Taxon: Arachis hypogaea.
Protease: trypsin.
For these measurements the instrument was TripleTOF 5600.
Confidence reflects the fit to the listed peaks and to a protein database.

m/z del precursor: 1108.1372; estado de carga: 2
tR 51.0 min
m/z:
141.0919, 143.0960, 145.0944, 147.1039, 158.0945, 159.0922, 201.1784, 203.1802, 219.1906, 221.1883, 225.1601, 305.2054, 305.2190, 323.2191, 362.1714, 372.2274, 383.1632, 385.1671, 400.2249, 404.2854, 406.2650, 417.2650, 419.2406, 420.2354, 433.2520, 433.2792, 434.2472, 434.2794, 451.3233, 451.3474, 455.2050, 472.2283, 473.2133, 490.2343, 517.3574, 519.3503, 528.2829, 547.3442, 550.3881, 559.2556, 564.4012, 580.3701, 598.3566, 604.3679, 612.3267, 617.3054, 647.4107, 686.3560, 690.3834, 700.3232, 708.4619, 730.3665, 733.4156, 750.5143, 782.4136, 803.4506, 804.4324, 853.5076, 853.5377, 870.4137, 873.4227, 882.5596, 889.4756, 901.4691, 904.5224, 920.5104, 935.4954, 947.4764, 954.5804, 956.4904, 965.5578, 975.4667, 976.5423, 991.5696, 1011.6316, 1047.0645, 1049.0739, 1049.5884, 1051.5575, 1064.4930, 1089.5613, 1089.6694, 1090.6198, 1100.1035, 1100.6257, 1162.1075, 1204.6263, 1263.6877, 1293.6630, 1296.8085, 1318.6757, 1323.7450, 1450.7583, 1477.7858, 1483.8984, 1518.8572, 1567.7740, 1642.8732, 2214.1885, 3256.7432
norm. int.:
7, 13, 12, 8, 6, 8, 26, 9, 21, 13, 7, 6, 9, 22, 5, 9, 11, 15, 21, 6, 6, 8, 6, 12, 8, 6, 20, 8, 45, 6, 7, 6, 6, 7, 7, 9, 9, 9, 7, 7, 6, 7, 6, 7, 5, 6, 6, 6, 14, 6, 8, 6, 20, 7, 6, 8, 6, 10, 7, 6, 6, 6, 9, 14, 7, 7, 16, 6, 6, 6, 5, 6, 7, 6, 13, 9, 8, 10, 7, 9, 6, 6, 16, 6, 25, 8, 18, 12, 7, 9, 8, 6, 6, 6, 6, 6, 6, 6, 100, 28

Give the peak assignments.
451.3233 y1 +K[+304.2054], 550.3881 y2 +V, 750.5143 y4 +LS, 1011.6316 y6 +NF, 547.3442 b2 +[+304.2054]-EL, 604.3679 b3 +G, 733.4156 b4 +E, 1204.6263 b8, 1318.6757 b9 +N, 901.4691 b5-H2O, 406.2650 a1, 519.3503 a2, 159.0922 imm(W), 305.2190 whole tag

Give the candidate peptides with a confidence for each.
- [+304.2054]-ELGEWGLDNFLSVK[+304.2054] 99%

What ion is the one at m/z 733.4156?
m/z 733.4156 is assigned as b4, that is, the first 4 residues (ELGE), charge 1+.